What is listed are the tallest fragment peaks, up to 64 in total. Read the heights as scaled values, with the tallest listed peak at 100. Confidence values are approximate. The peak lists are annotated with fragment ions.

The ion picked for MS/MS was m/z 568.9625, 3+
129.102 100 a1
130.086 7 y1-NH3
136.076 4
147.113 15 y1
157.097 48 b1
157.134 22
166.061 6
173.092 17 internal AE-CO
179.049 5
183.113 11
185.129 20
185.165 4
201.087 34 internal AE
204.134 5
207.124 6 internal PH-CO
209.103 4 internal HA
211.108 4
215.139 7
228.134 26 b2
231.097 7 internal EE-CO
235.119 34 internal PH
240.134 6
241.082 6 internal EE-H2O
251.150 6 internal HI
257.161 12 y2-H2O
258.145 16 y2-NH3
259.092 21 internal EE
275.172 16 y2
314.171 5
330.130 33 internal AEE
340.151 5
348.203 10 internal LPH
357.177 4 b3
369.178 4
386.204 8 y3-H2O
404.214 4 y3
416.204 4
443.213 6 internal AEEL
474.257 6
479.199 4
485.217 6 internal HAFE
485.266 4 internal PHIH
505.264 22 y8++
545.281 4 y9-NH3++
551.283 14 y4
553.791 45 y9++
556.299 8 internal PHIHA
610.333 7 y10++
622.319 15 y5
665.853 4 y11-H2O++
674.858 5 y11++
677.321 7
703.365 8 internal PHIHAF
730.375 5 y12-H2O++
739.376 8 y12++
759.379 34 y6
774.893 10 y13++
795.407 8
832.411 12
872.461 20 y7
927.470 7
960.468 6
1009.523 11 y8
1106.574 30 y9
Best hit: [+43.0058]-LAEELPHIHAFEQK [very high, 99%]
Calculated mass: 1703.8631 Da; Precursor error: +1.5 ppm; Intensity explained: 81%; From protein: BolA-like protein 2 (BOLA2, Q9H3K6); Organism: Homo sapiens; Measured neutral mass: 1703.866 Da

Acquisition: The origin of the sample is Homo sapiens. Sample conditions: clinical group: histologically normal; time: adult; material: monocytes; extract: basic reversed-phase peptide fractionation; method: basic reversed-phase fractionation, LTQ Orbitrap Elite; fraction: 11. The peptide ions were fragmented by HCD.